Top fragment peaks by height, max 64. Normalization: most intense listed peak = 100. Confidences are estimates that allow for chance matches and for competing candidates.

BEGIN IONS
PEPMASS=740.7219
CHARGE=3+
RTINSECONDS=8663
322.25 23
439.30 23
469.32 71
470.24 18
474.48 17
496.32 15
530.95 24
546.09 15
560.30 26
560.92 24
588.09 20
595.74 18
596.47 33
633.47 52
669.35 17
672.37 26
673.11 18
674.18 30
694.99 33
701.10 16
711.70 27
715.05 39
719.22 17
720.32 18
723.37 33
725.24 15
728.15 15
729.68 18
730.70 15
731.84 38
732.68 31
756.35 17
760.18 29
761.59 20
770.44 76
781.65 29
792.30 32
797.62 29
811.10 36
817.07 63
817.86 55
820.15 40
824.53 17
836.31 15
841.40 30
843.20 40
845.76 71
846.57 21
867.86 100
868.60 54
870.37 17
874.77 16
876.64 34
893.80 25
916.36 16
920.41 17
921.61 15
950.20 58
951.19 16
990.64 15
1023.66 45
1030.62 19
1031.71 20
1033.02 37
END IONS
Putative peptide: [+304.2071]-SLQPFLEAC[+57.0215]SNSLFFR, probability 0.90
Backbone bonds with an ion: 10 of 15; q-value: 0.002; Source protein: Coiled-coil domain-containing protein 138 (CCDC138, Q96M89); Residues: 566-581; Taxon: Homo sapiens; Measured neutral mass: 2219.144 Da; Residues the ladder does not order: S1-Q3, P4-F5, E7-A8, S10-N11
Fragment ions: 322.25 is y2, 469.32 is y3, 470.24 is y3 isotope, 633.47 is b3, 669.35 is y5, 672.37 is y11^2, 811.10 is b12-H2O^2, 820.15 is b12^2, 870.37 is y7, 876.64 is b13^2, 950.20 is b14^2, 990.64 is b6, 1023.66 is b15^2, 1030.62 is y8

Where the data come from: The biological source of the sample is Homo sapiens. Experimental condition: strain: HEK293A; material: cells; extract: streptavidin pulldown of biotinylated proteins; multiplexed conditions: Galphaq(Q209L)-TurboID, Galphaq(wild type)-TurboID, TurboID-CaaX control. The protease here was trypsin. Spectra were acquired by CID fragmentation; the instrument was Orbitrap Fusion. Fragment tolerance: 0.5 m/z.